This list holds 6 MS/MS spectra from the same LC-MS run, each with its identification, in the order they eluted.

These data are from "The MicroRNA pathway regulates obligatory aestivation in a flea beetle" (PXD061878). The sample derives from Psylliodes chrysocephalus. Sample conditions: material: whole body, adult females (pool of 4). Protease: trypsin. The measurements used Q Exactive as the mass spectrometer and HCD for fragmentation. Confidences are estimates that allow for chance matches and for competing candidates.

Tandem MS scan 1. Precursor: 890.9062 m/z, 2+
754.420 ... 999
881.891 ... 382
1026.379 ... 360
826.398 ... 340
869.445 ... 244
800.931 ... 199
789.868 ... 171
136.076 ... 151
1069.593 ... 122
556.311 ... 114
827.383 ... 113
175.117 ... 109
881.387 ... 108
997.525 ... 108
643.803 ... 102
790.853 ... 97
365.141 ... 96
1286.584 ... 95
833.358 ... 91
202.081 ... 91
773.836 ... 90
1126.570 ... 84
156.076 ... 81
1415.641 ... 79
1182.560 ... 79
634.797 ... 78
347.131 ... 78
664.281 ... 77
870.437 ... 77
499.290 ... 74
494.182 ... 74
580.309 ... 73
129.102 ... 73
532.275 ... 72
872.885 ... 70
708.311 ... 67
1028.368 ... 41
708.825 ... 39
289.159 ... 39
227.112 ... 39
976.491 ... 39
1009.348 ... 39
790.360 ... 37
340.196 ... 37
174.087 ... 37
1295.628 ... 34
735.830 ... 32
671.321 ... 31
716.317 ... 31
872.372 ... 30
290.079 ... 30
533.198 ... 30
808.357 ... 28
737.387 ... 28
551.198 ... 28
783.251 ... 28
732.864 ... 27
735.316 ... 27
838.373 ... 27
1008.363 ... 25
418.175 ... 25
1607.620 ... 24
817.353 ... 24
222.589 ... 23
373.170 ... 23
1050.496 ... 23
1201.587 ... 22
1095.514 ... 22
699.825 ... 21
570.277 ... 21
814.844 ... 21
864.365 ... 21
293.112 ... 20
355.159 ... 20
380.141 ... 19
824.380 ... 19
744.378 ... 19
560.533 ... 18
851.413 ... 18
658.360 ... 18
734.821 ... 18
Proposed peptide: NSYEC(cam)EKDPTGPLNR picked at isotope +1 (confidence 99%)
PTMs: carbamidomethylation on C5
Formula: C73H114N22O28S
Intensity explained: 63%
Species: Psylliodes chrysocephalus
Order taken from the database: P9-T10, P12-L13
Annotation: Imm-Y = 136.076, a2 = 174.087, y1 = 175.117, b2 = 202.081, y2 = 289.159, int. EC(cam) = 290.079, int. YE = 293.112, b3-H2O = 347.131, int. EKD-H2O = 355.159, b3 = 365.141, int. EKD = 373.170, int. SYE = 380.141, b4 = 494.182, y4 = 499.290, int. C(cam)EKD = 533.198, y5 = 556.311, y11-H2O²⁺ = 634.797, y11²⁺ = 643.803, y12-NH3²⁺ = 699.825, y12²⁺ = 708.311, y7-NH3 = 737.387, y7 = 754.420, b6 = 783.251, y13²⁺ = 789.868, y14-H2O²⁺ = 824.380, y14²⁺ = 833.358, y8-H2O = 851.413, y8 = 869.445, precursor-H2O²⁺ = 881.387, precursor-NH3²⁺ = 881.891, y9 = 997.525, b8-H2O = 1008.363, b8-NH3 = 1009.348, b8 = 1026.379, y10 = 1126.570, y11 = 1286.584, y12 = 1415.641

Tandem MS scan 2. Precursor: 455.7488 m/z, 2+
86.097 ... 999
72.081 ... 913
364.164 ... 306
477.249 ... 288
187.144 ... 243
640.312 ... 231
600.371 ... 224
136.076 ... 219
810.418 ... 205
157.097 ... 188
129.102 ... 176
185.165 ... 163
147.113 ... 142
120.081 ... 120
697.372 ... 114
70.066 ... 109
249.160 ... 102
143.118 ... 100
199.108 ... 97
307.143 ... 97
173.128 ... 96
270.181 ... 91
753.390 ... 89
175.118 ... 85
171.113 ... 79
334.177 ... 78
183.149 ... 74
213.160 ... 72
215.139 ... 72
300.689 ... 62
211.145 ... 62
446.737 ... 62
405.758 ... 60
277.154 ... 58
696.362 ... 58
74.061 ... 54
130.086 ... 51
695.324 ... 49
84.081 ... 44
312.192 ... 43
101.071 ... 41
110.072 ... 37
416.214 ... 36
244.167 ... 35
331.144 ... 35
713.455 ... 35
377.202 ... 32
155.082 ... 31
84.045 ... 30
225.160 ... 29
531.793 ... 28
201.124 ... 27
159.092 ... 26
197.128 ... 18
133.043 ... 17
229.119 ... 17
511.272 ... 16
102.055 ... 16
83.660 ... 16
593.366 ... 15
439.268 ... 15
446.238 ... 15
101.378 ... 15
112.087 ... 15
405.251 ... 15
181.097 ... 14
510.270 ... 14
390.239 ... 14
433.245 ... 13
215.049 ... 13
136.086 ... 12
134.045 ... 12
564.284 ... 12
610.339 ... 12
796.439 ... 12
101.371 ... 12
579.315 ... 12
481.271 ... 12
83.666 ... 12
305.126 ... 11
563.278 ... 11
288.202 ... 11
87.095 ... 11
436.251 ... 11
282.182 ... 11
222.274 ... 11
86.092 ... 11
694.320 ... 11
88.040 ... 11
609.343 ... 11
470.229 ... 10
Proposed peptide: VGLYLGC(cam)K picked at isotope +1 (confidence 99%)
PTMs: carbamidomethylation on C7
Formula: C41H68N10O11S
Intensity explained: 64%
Species: Psylliodes chrysocephalus
Order taken from the database: none
Annotation: Imm-V = 72.081, Imm-K-NH3 = 84.081, Imm-L/I = 86.097, a2 = 129.102, y1-NH3 = 130.086, Imm-C(cam) = 133.043, Imm-Y = 136.076, int. GL-CO = 143.118, y1 = 147.113, b2 = 157.097, int. GL = 171.113, int. LY-CO = 249.160, b3 = 270.181, int. LY = 277.154, y2 = 307.143, int. LGC(cam) = 331.144, int. GLY = 334.177, y3 = 364.164, y6²⁺ = 377.202, int. LYL = 390.239, a4 = 405.251, b4 = 433.245, precursor-H2O²⁺ = 446.238, precursor-NH3²⁺ = 446.737, y4 = 477.249, y5 = 640.312, y6 = 753.390, y7 = 810.418

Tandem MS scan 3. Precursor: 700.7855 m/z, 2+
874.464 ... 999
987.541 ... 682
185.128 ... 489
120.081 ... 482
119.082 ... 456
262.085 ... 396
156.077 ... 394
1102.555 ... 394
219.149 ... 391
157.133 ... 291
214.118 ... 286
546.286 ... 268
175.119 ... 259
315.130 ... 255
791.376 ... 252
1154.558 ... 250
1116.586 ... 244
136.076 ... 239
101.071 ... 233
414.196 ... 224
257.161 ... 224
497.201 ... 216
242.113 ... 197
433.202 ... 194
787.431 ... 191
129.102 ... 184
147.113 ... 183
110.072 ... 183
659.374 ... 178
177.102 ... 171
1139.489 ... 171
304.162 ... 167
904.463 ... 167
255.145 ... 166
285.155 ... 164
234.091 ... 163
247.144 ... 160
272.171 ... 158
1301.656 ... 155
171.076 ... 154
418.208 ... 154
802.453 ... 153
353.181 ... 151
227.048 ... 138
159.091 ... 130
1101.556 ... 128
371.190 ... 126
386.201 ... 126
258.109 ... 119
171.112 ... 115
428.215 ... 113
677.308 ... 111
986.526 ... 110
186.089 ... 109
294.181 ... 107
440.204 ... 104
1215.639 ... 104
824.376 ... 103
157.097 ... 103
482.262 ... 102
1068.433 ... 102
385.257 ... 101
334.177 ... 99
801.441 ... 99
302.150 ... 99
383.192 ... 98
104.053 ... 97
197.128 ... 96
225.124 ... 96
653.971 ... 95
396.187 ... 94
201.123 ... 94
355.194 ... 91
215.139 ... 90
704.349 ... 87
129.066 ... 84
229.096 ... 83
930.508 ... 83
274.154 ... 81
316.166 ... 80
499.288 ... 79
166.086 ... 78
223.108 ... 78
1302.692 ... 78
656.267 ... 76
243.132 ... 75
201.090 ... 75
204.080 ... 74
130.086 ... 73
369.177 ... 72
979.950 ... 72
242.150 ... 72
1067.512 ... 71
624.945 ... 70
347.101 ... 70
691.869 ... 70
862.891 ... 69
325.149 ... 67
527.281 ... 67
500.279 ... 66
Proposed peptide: TC(cam)ADEFMQYVH (confidence 90%)
PTMs: carbamidomethylation on C2
Formula: C60H85N15O20S2
Intensity explained: 17%
Species: Psylliodes chrysocephalus
Order taken from the database: T1-C2, A3-E5, M7-Q8
Annotation: Imm-Q = 101.071, Imm-M = 104.053, Imm-H = 110.072, Imm-F = 120.081, Imm-Y = 136.076, y1 = 156.077, a2 = 234.091, y2 = 255.145, b2 = 262.085, y3 = 418.208, y5 = 677.308, y6 = 824.376, y9 = 1139.489

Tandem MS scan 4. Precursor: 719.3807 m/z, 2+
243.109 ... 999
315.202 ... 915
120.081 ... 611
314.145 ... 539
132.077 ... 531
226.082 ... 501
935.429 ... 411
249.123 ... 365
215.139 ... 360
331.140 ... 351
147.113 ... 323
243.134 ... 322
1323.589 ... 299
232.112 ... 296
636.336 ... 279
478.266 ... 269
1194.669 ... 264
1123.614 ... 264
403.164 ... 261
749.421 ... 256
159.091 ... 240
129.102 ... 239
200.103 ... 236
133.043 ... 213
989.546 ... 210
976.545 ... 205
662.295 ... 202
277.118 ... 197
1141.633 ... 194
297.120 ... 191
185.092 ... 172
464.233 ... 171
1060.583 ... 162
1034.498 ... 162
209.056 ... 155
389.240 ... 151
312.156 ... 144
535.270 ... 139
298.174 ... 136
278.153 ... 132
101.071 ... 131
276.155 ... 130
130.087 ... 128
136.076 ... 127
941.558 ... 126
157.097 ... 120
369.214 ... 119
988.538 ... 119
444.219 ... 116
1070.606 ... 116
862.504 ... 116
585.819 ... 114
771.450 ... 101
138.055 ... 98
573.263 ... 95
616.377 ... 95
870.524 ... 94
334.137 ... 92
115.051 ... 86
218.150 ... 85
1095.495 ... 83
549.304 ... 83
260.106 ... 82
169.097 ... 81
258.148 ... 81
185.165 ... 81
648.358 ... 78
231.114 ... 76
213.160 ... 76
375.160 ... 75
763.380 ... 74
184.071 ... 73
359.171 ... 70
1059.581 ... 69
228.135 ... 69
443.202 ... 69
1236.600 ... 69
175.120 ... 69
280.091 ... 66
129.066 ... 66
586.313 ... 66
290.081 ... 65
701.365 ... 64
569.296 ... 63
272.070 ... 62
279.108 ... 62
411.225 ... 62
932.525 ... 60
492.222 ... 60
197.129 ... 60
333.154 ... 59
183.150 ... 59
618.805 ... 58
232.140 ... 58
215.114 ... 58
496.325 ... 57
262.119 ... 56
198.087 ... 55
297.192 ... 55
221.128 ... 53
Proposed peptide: NQAFNLLSAYPAK picked at isotope +1 (confidence 99%)
PTMs: none
Formula: C66H101N17O19
Intensity explained: 39%
Species: Psylliodes chrysocephalus
Order taken from the database: N1-Q2
Annotation: Imm-Q = 101.071, Imm-F = 120.081, y1-H2O = 129.102, y1-NH3 = 130.087, Imm-Y = 136.076, y1 = 147.113, a2 = 215.114, y2 = 218.150, b2-NH3 = 226.082, b2 = 243.109, b3-NH3 = 297.120, y3-H2O = 297.192, y3-NH3 = 298.174, b3 = 314.145, y3 = 315.202, int. AFN = 333.154, b4-H2O = 443.202, y4 = 478.266, y5 = 549.304, y6 = 636.336, y7 = 749.421, y8 = 862.504, y9 = 976.545, y10 = 1123.614

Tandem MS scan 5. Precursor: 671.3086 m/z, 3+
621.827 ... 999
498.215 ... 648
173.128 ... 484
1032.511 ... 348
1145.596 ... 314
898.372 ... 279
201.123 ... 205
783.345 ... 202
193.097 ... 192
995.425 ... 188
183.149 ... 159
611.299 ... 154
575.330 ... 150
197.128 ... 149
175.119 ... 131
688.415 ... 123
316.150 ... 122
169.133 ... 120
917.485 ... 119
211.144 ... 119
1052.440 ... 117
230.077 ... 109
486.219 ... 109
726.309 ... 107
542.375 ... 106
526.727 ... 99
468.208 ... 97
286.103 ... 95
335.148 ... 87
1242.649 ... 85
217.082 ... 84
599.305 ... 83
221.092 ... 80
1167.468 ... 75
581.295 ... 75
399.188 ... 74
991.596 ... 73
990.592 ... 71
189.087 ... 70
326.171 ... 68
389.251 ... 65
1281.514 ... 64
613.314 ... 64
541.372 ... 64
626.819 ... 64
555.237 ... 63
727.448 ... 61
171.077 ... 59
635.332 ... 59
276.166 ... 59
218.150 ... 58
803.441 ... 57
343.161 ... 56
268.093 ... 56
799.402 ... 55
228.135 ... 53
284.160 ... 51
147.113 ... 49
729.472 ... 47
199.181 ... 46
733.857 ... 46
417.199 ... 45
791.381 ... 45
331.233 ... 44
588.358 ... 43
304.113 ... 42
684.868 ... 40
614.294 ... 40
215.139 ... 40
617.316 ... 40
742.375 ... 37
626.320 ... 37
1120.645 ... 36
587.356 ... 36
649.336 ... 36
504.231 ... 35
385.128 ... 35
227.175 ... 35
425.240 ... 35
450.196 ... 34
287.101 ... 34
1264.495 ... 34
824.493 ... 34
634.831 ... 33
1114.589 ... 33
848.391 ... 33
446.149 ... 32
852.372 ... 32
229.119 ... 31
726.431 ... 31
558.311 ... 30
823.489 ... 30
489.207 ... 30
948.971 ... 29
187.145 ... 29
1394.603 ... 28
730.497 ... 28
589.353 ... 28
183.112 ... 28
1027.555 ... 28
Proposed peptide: SLDSTILNDGPN(deam)GDIYC(cam)R picked at isotope +1 (confidence 90%)
PTMs: deamidation on N12 and carbamidomethylation on C17
Formula: C83H131N23O33S
Intensity explained: 37%
Species: Psylliodes chrysocephalus
Order taken from the database: S1-L2, S4-T5, G13-D14
Annotation: a2 = 173.128, y1 = 175.119, b2-H2O = 183.112, b2 = 201.123, int. DST-H2O = 286.103, int. NDG = 287.101, int. DST = 304.113, b3 = 316.150, y2 = 335.148, int. LND = 343.161, int. LDST = 417.199, b5-H2O = 486.219, y8-H2O²⁺ = 489.207, y3 = 498.215, b5 = 504.231, y9²⁺ = 526.727, b6-H2O = 599.305, y4 = 611.299, b6 = 617.316, y6 = 783.345, y15²⁺ = 848.391, y7 = 898.372, y8 = 995.425, y9 = 1052.440, y10 = 1167.468, y11-NH3 = 1264.495, y11 = 1281.514, y12 = 1394.603

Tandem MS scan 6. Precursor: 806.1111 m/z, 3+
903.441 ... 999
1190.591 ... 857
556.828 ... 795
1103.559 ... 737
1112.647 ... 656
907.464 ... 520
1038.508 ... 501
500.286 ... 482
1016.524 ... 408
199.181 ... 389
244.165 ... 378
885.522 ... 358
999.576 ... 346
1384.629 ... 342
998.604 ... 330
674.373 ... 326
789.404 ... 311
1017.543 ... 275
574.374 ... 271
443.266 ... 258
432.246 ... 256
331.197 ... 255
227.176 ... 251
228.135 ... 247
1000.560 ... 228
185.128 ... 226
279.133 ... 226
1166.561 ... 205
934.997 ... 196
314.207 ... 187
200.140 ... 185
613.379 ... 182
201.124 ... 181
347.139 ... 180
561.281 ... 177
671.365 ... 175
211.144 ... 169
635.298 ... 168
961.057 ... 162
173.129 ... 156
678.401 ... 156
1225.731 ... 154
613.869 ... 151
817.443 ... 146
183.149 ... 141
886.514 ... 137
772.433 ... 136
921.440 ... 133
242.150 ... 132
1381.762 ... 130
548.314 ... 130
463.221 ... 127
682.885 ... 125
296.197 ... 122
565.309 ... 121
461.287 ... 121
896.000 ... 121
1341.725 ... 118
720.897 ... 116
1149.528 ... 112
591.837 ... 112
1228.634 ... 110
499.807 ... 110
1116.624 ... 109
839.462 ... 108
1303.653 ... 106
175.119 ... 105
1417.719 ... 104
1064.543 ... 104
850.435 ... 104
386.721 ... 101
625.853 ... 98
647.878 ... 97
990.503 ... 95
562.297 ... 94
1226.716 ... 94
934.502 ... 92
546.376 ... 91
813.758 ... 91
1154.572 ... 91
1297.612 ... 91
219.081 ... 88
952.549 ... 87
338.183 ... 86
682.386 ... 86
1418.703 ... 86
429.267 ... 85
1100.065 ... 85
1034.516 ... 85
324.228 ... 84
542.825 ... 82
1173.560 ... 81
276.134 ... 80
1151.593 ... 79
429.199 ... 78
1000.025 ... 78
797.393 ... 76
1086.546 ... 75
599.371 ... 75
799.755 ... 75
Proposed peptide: IPILHPDVLNLSSINDLETSPK picked at isotope +1 (confidence 99%)
PTMs: none
Formula: C108H179N27O35
Intensity explained: 50%
Species: Psylliodes chrysocephalus
Order taken from the database: I1-P2, L4-H5, P6-V8, L17-E18, P21-K22
Annotation: int. LS-CO = 173.129, a2 = 183.149, int. IL-CO = 199.181, int. LN-CO = 200.140, int. LS = 201.124, b2 = 211.144, int. IL = 227.176, int. LN = 228.135, y2 = 244.165, b3 = 324.228, y3 = 331.197, y4 = 432.246, b8²⁺ = 443.266, int. PILH = 461.287, b9²⁺ = 499.807, a5 = 546.376, b10-NH3²⁺ = 548.314, b10²⁺ = 556.828, b5 = 574.374, b12-H2O²⁺ = 647.878, y6 = 674.373, y7 = 789.404, b8 = 885.522, y8 = 903.441, b9 = 998.604, y9 = 1016.524, y10 = 1103.559, b10 = 1112.647, y11-NH3 = 1173.560, y11 = 1190.591, b11 = 1225.731, y13 = 1417.719